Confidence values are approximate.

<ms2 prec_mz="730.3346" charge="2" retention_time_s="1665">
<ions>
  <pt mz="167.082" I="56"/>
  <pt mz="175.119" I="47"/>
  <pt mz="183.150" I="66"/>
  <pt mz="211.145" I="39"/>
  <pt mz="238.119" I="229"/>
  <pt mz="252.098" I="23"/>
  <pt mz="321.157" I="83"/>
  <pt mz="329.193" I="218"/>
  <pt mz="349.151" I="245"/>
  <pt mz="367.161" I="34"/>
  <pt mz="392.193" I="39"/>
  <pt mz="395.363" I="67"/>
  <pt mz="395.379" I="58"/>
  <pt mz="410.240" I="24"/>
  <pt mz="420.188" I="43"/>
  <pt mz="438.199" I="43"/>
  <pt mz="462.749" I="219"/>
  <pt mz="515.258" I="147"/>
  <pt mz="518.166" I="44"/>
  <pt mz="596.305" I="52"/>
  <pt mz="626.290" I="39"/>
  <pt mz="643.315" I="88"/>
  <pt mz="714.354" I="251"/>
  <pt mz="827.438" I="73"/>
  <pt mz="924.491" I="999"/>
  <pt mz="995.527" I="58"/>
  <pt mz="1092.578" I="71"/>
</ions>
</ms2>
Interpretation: EAS(+79.97)PAPLAQGEPGR [very strong]
Modified residues: phosphorylation on S3; Formula: C58H95N18O24P; Monoisotopic mass: 1458.6504 Da; Intensity explained: 75%; Backbone bonds with an ion: 9 of 13; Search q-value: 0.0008; Taxon: Homo sapiens; Neutral mass: 1458.655 Da; Order not shown by the fragments: E1-S3, G10-E11, P12-G13
Peak identities:
175.119: y_1
329.193: y_3
515.258: y_5
643.315: y_6
714.354: y_7
827.438: y_8
924.491: y_9
462.749: y_9^2
995.527: y_10
1092.578: y_11
626.290: y_6-NH3
367.161: b_4-H3PO4
438.199: b_5-H3PO4
518.166: b_5-H2O
183.150: PL-CO internal
211.145: PL internal
410.240: PLAQ internal
596.305: PLAQGE internal

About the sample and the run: Sample species: Homo sapiens. Sample conditions: strain: U2OS; material: cells; genotype: stable HA-RelA expression; treatment: vehicle (DMSO); dose: 0.1% DMSO; time: 120 min; medium: DMEM with 10% FBS; extract: anti-HA RelA immunoprecipitation, TiO2 phosphopeptide enrichment. Enzyme used for proteolysis: trypsin. Fragment spectra were generated by HCD and measured on Q Exactive HF.